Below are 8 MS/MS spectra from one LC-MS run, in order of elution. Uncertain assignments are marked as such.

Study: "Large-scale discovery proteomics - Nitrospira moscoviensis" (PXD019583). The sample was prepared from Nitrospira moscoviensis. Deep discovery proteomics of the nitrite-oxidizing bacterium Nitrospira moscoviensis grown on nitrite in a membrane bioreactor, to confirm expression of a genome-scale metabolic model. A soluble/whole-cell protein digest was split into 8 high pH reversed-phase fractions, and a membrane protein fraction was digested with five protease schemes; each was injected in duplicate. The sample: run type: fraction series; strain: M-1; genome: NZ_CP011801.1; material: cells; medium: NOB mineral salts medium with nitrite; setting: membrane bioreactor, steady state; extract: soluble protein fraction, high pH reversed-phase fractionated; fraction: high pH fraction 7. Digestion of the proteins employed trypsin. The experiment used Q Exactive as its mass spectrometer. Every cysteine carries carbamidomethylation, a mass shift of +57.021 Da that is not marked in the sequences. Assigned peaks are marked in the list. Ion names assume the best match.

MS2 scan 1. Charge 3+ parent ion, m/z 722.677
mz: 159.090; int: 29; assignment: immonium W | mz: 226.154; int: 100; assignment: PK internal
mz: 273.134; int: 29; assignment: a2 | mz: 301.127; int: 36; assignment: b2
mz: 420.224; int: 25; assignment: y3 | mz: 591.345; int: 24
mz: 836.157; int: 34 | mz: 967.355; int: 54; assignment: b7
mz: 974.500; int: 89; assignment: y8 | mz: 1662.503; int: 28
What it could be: {"HYCQTYNPKPGTLWSWK": "90%"}
From protein: Appr-1-p processing enzyme family protein (NITMOv2_0033, A0A0K2G7B8) | Residues: 48-64

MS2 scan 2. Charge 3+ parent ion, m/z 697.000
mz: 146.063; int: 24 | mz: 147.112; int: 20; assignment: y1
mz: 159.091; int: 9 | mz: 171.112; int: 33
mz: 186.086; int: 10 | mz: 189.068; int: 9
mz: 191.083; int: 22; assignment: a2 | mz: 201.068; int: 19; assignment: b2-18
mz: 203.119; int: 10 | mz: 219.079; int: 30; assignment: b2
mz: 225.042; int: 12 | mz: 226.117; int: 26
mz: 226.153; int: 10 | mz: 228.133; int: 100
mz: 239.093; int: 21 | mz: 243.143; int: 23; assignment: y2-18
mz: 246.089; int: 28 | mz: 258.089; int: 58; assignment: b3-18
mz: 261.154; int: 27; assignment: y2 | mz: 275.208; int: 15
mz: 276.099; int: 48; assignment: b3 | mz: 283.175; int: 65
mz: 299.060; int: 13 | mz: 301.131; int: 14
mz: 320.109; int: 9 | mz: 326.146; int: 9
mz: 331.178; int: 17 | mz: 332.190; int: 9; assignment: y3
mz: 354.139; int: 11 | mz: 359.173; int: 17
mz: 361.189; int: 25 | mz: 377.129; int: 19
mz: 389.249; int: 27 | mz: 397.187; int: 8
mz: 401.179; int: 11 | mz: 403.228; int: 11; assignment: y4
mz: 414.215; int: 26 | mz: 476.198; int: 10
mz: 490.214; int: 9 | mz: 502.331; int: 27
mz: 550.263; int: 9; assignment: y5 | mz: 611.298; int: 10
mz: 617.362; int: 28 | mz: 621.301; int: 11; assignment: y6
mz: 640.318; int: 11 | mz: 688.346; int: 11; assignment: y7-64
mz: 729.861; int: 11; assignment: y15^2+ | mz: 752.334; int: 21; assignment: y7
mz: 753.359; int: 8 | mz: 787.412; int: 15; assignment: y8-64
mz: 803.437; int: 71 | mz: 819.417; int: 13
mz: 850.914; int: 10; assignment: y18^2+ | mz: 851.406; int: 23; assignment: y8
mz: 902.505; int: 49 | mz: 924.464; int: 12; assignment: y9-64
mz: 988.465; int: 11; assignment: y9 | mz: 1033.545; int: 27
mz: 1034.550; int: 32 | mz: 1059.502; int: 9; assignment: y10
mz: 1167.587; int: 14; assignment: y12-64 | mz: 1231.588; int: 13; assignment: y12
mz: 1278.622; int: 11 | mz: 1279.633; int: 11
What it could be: {"MSGLGGQGAVTAAHVMAM(ox)AANK": "99%"}
From protein: Pyruvate:ferredoxin oxidoreductase gamma subunit (porC, A0A0K2G9G6) | Residues: 10-31
Likely co-fragmented peptide: LGGMMVWDLNKK (2+), giving b2 171.112, b3 228.133, y2 275.208, b4 359.173, y3 389.249, b5 490.214, y4 502.331, y5 617.362, y6 803.437, y7 902.505, y8 1033.545, y11 1278.622

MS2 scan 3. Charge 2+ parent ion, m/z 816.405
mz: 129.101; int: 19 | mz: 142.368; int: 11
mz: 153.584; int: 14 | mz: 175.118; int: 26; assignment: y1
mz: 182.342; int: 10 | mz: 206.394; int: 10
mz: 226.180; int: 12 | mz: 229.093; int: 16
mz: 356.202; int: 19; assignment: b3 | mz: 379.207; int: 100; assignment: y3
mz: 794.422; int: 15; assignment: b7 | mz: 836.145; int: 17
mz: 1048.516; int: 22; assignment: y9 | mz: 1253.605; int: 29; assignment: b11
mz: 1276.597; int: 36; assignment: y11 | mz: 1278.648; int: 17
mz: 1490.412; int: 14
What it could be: {"AQRPMPITGWDGFR": "90%"}
From protein: Putative Oxidoreductase, GFO/IDH/MOCA family (NITMOv2_2240, A0A0K2GCG9) | Residues: 294-307

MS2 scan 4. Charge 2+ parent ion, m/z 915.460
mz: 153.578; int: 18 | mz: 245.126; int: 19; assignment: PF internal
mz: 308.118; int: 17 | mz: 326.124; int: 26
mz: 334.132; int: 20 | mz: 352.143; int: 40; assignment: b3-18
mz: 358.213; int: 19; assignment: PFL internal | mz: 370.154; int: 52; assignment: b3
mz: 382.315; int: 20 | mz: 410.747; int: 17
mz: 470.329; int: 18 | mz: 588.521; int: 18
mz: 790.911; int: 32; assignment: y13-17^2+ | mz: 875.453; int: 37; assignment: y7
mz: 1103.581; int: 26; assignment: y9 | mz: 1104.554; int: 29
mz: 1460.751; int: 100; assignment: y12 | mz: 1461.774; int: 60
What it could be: {"MTHPFLIDTETLQQR": "60%"}

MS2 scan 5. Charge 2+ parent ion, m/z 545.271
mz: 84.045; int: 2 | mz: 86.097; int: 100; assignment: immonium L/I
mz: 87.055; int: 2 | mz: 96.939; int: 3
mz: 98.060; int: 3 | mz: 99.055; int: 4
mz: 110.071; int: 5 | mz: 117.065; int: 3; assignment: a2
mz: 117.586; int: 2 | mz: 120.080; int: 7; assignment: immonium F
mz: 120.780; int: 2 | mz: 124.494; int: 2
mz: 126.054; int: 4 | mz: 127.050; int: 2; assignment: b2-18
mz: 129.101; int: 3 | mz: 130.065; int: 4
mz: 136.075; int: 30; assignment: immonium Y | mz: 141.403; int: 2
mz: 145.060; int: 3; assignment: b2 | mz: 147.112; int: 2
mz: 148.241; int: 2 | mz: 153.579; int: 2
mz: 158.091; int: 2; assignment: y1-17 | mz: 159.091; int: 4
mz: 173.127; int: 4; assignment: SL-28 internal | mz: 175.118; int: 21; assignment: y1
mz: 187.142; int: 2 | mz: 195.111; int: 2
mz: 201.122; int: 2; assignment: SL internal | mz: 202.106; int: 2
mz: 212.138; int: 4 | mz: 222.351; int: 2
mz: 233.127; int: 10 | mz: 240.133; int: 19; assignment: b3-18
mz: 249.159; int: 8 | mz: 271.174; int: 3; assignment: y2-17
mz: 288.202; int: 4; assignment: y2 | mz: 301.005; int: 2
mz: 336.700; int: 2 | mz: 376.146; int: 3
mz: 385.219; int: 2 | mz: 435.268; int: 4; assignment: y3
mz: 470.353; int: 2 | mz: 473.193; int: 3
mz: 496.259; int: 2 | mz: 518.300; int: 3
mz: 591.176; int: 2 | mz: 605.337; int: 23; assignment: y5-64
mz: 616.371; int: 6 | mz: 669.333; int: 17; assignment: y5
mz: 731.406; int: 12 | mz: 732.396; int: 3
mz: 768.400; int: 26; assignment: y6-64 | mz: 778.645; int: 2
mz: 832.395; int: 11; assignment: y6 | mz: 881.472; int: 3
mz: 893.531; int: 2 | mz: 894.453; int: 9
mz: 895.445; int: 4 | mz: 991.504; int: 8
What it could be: {"GSLYSM(ox)FIR": "99%"}
From protein: Uncharacterized protein (NITMOv2_4613, A0A0K2GJ68) | Residues: 44-52

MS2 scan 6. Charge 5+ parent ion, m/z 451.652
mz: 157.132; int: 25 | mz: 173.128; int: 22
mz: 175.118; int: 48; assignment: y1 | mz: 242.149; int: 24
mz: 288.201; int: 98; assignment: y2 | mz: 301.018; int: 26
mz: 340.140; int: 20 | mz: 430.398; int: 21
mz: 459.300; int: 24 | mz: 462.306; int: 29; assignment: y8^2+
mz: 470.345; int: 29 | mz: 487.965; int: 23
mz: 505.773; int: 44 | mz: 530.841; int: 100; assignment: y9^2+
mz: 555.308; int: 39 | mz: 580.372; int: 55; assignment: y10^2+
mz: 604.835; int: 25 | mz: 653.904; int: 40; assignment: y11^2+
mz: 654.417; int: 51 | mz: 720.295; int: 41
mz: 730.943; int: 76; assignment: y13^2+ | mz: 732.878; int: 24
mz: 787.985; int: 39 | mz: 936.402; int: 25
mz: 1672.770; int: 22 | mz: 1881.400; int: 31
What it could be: {"IEDDAHLGPFVHLRPGVLIR": "90%"}
From protein: Bifunctional protein GlmU (glmU, A0A0K2GFU2) | Residues: 347-366

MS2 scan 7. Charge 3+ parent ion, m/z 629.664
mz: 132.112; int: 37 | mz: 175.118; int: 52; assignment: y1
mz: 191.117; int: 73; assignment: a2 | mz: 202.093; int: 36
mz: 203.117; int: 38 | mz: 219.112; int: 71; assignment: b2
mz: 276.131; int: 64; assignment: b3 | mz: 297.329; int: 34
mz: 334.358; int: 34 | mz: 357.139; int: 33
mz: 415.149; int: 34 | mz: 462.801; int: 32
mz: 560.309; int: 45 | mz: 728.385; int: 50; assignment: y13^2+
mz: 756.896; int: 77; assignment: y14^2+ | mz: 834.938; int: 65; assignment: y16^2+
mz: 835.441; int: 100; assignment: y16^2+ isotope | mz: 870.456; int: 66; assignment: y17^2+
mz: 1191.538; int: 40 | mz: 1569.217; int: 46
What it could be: {"FAGVGNIAAQVLNGDERR": "90%"}
From protein: Putative anti-sigma regulatory factor, serine/threonine protein kinase (NITMOv2_2684, A0A0K2GDR4) | Residues: 237-254

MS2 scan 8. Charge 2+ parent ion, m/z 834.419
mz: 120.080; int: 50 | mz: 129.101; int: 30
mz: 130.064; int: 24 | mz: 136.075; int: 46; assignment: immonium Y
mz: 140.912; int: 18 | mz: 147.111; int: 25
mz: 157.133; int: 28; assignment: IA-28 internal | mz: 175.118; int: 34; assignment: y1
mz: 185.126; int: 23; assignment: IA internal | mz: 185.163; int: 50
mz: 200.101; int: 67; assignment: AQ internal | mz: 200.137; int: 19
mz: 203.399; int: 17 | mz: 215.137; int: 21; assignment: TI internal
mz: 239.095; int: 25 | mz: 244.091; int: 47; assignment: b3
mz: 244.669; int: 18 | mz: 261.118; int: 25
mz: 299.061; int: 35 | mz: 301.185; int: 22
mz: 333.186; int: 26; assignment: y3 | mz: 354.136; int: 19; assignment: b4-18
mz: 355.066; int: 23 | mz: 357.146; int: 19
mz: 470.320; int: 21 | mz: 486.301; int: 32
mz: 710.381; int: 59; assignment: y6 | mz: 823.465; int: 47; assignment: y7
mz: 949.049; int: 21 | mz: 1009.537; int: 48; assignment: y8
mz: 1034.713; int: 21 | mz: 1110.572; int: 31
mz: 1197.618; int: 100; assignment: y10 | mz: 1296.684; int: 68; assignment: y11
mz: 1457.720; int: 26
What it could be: {"GDAQVSTWLYTIASR": "99%"}
From protein: Putative RNA polymerase sigma-E factor (Sigma-24) (NITMOv2_4588, A0A0K2GJ48) | Residues: 68-82